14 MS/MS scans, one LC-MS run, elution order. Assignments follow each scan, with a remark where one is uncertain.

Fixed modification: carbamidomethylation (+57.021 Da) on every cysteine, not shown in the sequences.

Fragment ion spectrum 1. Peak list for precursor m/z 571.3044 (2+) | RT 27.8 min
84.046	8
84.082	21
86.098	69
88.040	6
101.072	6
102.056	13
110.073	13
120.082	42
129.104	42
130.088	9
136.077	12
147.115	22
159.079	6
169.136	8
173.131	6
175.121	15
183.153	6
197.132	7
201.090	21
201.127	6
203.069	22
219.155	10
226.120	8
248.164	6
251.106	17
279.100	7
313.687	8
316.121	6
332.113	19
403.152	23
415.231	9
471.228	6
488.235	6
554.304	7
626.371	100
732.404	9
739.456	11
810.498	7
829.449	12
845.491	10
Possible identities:
- SDEALPLGSPR, very strong, 99%
Modifications: none
Formula: C48H80N14O18
Calculated monoisotopic mass: 1140.5775 Da
Mass error: +14.7 ppm
Cleavages seen: 5 of 10
Observed mass: 1140.594 Da
Termini: one end was not made by the enzyme
Peaks accounted for: 84.046 [imm. E-H2O]; 86.098 [imm. L/I]; 88.040 [imm. D]; 102.056 [imm. E]; 175.121 [y1+]; 201.090 [internal EA]; 203.069 [b2+]; 313.687 [y6++]; 332.113 [b3+]; 403.152 [b4+]; 626.371 [y6+]; 739.456 [y7+]; 810.498 [y8+]

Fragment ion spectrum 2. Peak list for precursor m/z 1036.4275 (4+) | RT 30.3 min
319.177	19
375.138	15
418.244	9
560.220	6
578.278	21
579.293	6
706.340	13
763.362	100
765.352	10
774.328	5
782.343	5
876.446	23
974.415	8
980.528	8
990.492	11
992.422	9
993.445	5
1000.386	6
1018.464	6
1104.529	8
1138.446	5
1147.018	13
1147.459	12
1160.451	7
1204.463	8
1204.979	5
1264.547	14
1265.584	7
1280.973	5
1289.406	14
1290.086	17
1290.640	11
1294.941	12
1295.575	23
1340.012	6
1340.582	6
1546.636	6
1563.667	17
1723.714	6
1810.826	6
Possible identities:
- CVDGQCICHEGFTGLDCGQHSCPSDCNNLGQCVSGR picked at isotope +1, strong, 85%
- CVDGQCICHEGFTGLDCGQ(+0.98)HSCPSDCNNLGQCVSGR, very weak, 5%
Modifications: only the fixed ones
Formula: C160H249N55O61S7
Calculated monoisotopic mass: 4140.6118 Da
Cleavages seen: 13 of 35
Observed mass: 4141.681 Da (M+1 peak)
Peaks accounted for (best match): 319.177 [y3+]; 375.138 [b3+]; 418.244 [y4+]; 560.220 [b5+]; 578.278 [y5+]; 706.340 [y6+]; 763.362 [y7+]; 782.343 [y14++]; 876.446 [y8+]; 974.415 [y17++]; 990.492 [y9+]; 1104.529 [y10+]; 1138.446 [y20-NH3++]; 1546.636 [y14-NH3+]; 1563.667 [y14+]; 1723.714 [y15+]

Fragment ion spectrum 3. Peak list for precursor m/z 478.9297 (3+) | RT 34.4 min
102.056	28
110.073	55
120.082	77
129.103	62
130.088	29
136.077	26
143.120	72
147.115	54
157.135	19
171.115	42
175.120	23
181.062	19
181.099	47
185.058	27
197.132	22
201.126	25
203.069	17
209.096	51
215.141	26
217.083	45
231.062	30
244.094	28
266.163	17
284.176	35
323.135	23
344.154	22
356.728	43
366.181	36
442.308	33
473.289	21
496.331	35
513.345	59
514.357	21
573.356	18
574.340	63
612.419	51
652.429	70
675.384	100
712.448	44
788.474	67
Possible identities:
- EPNEEALGVVLHK, moderate, 65%
Observed mass: 1433.767 Da
Peaks accounted for: 102.056 [a1+]; 110.073 [imm. H]; 129.103 [y1-H2O+]; 130.088 [y1-NH3+]; 147.115 [y1+]; 209.096 [b2-H2O+]; 266.163 [y2-H2O+]; 284.176 [y2+]; 323.135 [b3-H2O+]; 496.331 [y4+]

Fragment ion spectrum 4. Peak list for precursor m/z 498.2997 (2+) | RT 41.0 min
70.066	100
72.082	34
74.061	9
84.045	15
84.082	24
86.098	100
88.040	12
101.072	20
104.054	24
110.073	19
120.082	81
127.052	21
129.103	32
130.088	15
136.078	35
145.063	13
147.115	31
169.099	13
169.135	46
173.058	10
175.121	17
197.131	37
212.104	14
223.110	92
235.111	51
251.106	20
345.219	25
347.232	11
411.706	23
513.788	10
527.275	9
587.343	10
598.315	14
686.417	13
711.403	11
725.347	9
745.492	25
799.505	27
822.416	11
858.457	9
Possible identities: none found
Observed mass: 994.585 Da

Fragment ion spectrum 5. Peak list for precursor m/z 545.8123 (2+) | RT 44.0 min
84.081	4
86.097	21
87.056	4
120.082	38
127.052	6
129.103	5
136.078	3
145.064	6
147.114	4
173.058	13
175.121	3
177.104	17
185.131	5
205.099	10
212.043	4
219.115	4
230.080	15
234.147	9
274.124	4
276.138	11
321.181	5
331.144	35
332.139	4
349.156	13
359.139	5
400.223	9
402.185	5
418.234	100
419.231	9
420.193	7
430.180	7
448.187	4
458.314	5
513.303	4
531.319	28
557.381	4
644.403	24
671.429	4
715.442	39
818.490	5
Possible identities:
- TGNFNVLAVR, strong, 85%
Modifications: none
Formula: C48H79N15O14
Calculated monoisotopic mass: 1089.5931 Da
Mass error: +15.5 ppm
Cleavages seen: 5 of 9
Observed mass: 1089.610 Da
Termini: one end was not made by the enzyme
Peaks accounted for: 86.097 [imm. L/I]; 87.056 [imm. N]; 120.082 [imm. F]; 175.121 [y1+]; 402.185 [b4-H2O+]; 420.193 [b4+]; 458.314 [y4+]; 557.381 [y5+]; 671.429 [y6+]; 818.490 [y7+]

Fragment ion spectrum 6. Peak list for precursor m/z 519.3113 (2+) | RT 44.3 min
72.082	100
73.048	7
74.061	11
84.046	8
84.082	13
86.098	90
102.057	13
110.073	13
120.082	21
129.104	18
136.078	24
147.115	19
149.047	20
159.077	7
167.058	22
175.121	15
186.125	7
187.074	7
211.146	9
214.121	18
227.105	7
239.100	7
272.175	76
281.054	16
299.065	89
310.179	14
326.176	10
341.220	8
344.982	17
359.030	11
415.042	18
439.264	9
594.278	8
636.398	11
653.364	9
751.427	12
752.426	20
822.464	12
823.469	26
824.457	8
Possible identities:
- IPEVLVDPR, strong, 95%
Modifications: none
Formula: C47H80N12O14
Calculated monoisotopic mass: 1036.5917 Da
Mass error: +15.7 ppm
Cleavages seen: 4 of 8
Observed mass: 1036.608 Da
Termini: one end was not made by the enzyme
Peaks accounted for: 72.082 [imm. V]; 84.046 [imm. E-H2O]; 86.098 [imm. L/I]; 102.057 [imm. E]; 175.121 [y1+]; 211.146 [b2+]; 272.175 [y2+]; 439.264 [b4+]

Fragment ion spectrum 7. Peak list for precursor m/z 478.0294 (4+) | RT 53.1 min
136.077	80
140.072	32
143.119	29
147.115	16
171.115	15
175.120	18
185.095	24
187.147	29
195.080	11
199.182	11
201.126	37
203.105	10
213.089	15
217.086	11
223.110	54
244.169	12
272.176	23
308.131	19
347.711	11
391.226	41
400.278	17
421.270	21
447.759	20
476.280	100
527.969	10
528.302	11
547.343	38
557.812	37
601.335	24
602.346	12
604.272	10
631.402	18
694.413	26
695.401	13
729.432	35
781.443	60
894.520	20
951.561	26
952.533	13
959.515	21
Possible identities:
- VVEHIIMKPACPLFVR, very weak, 25%
Observed mass: 1908.088 Da
Peaks accounted for: 175.120 [y1+]; 527.969 [y13+++]; 528.302 [y13+++ isotope]; 631.402 [y5+]; 959.515 [y8+]

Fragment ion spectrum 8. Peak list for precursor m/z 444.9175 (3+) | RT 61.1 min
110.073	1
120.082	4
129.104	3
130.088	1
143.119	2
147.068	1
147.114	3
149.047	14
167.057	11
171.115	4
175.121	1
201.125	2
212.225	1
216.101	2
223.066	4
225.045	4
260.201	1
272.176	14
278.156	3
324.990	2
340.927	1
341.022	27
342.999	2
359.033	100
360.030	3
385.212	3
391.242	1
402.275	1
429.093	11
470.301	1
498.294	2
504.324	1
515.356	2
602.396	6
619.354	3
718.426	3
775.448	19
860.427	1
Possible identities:
- SLDKNGVDLLMK, strong, 90%
Modifications: none
Formula: C57H101N15O19S
Calculated monoisotopic mass: 1331.7119 Da
Mass error: +14.1 ppm
Cleavages seen: 8 of 11
Observed mass: 1331.731 Da
Termini: one end was not made by the enzyme
Peaks accounted for: 129.104 [y1-H2O+]; 130.088 [y1-NH3+]; 147.114 [y1+]; 201.125 [b2+]; 278.156 [y2+]; 391.242 [y3+]; 504.324 [y4+]; 619.354 [y5+]; 718.426 [y6+]; 775.448 [y7+]

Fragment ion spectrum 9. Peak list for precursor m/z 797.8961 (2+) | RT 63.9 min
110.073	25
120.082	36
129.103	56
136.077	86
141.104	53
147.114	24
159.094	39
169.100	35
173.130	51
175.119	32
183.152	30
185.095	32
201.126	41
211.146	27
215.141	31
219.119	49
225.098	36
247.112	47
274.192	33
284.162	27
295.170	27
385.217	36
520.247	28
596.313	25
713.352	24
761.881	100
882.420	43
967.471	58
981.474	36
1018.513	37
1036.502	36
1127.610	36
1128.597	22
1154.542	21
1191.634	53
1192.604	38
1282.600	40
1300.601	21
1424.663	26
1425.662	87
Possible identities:
- KIEFDSASGTYTLY, weak, 60%
Observed mass: 1593.778 Da
Peaks accounted for: 120.082 [imm. F]; 136.077 [imm. Y]; 295.170 [y2+]; 1036.502 [b10+]; 1282.600 [b12-H2O+]; 1300.601 [b12+]

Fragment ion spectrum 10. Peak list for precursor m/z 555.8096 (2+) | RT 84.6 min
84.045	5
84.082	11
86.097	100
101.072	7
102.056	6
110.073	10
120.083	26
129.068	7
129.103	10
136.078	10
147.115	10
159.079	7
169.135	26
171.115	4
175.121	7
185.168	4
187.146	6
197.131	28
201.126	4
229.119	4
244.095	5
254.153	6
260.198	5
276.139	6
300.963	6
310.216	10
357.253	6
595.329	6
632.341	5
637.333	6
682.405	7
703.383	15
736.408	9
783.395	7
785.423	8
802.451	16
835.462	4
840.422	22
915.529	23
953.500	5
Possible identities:
- GAFVVFDISR, moderate, 70%
Observed mass: 1109.605 Da
Peaks accounted for: 86.097 [imm. L/I]; 101.072 [a2+]; 120.083 [imm. F]; 129.068 [b2+]; 175.121 [y1+]; 276.139 [b3+]; 637.333 [y5+]; 736.408 [y6+]; 835.462 [y7+]

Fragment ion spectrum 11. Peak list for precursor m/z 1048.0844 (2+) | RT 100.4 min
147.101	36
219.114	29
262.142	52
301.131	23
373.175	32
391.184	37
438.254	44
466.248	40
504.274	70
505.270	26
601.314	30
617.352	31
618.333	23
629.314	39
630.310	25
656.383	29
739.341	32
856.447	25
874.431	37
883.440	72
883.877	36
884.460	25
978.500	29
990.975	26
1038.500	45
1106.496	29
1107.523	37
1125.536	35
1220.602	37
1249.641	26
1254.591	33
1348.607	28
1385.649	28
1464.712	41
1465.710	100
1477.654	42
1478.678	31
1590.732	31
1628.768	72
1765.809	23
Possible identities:
- MIAGQVLDINLAAEPK(+43.01)VNR, very weak, 35%
Observed mass: 2094.154 Da
Peaks accounted for: 656.383 [y5+]; 856.447 [y7+]

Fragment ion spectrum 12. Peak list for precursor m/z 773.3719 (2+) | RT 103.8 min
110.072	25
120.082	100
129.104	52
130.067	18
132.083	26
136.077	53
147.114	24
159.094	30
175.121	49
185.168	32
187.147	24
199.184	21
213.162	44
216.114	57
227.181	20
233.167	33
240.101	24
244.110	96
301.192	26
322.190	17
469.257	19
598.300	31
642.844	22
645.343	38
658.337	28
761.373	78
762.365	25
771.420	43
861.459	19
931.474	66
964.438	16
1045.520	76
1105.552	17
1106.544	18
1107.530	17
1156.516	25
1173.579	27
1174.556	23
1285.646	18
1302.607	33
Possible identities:
- GWEQNGLYEFFR, very strong, 99%
Modifications: none
Formula: C73H96N18O20
Calculated monoisotopic mass: 1544.7048 Da
Mass error: +15.8 ppm
Cleavages seen: 9 of 11
Observed mass: 1544.729 Da
Termini: one end was not made by the enzyme
Peaks accounted for: 120.082 [imm. F]; 136.077 [imm. Y]; 159.094 [imm. W]; 175.121 [y1+]; 216.114 [a2+]; 244.110 [b2+]; 322.190 [y2+]; 469.257 [y3+]; 598.300 [y4+]; 761.373 [y5+]; 931.474 [y7+]; 1045.520 [y8+]; 1173.579 [y9+]

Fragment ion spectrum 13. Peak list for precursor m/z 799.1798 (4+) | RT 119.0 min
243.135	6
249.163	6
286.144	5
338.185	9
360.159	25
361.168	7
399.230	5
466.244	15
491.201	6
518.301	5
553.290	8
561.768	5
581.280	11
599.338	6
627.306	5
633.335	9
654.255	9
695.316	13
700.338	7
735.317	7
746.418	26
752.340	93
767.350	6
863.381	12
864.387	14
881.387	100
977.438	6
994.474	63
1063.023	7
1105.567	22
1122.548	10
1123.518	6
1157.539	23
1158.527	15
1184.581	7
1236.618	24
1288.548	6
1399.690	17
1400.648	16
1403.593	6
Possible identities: none found
Observed mass: 3192.690 Da

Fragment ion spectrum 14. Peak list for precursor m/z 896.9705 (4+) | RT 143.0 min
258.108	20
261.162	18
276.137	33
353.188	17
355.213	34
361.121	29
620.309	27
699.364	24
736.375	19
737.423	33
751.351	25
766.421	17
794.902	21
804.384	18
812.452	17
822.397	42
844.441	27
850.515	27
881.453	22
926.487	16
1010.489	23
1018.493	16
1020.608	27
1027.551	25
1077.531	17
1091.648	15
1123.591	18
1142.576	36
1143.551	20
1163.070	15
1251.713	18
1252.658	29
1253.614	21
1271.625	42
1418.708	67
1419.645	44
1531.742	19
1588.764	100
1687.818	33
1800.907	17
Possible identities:
- FQSSAVMALQEAREAYLVGLFEDTNLCAIHAK picked at isotope +2, strong, 90%
Modifications: only the fixed ones
Formula: C158H248N42O49S2
Calculated monoisotopic mass: 3581.7647 Da
Cleavages seen: 16 of 31
Observed mass: 3583.853 Da (M+2 peak)
Peaks accounted for: 261.162 [internal LF]; 276.137 [b2+]; 355.213 [y3+]; 620.309 [b6+]; 699.364 [y6+]; 751.351 [b7+]; 794.902 [y14++]; 804.384 [b8-H2O+]; 812.452 [y7+]; 822.397 [b8+]; 844.441 [y15++]; 926.487 [y8+]; 1010.489 [y9-NH3+]; 1027.551 [y9+]; 1142.576 [y10+]; 1253.614 [y11-H2O+]; 1271.625 [y11+]; 1418.708 [y12+]; 1531.742 [y13+]; 1588.764 [y14+]; 1687.818 [y15+]; 1800.907 [y16+]

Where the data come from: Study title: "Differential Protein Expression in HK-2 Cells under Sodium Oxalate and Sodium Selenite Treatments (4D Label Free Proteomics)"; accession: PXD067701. Sampled organism(s): Homo sapiens. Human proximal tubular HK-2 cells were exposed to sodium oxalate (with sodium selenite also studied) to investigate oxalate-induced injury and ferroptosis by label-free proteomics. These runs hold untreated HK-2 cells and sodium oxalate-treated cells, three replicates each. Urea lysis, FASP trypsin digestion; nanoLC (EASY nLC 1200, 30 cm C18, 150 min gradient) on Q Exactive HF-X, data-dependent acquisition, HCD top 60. The sample: strain: HK-2; material: cells; treatment: sodium oxalate. The protease used was trypsin. How were the ions fragmented? By HCD.